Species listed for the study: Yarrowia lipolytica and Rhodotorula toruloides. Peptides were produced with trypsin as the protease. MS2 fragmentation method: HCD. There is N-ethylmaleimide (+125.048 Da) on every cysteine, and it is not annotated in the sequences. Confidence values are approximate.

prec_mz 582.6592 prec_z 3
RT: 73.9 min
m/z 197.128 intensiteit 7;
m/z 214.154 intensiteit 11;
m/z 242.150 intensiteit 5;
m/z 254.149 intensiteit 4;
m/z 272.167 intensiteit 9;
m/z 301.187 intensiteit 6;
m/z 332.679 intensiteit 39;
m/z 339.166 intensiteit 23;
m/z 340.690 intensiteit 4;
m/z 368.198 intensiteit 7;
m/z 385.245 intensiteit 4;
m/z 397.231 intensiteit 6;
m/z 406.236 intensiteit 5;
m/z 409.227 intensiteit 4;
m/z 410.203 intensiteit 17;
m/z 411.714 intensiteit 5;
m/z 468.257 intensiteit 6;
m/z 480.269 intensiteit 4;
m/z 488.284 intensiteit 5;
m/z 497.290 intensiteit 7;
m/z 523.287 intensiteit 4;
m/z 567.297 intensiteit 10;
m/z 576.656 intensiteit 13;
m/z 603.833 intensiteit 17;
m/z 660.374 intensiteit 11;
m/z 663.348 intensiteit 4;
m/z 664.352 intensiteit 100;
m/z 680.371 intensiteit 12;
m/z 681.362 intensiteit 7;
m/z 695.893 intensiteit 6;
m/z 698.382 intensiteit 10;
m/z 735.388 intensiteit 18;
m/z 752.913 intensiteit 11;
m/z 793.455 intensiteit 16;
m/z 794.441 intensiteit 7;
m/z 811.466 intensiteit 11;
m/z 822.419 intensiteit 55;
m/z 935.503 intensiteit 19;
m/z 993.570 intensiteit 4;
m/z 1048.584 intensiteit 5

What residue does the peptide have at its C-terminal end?
R (arginine).

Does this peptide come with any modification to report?
Modifications to report: none.

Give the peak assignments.
y6 664.35, y8 822.42, y6 2+ 332.68, b3-NH3 339.17, y9 935.50, y7 735.39, b4-NH3 410.20, y12 2+ 603.83, b8-H2O 793.46, p-H2O 3+ 576.66, b7-H2O 680.37, b8 811.47, a2 214.15, y15 2+ 752.91, y13 2+ 660.37, b7 698.38, y5 567.30, y7 2+ 368.20, b8-NH3 794.44, b7-NH3 681.36, y9 2+ 468.26, y14 2+ 695.89, y8 2+ 411.71, b2 242.15, y10 1048.58, y3 409.23, b5-NH3 523.29, b10-H2O 993.57, y4 480.27, internal-LSAL 385.25

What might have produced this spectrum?
QLNALSALLSAPSAHPR 0.99

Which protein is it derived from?
30S ribosomal protein s13 (Rt10032_c07g3306, A0A511KFX8, Rhodotorula toruloides), residues 80 to 96; number of other genes with the same peptide: 3.

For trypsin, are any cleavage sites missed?
No.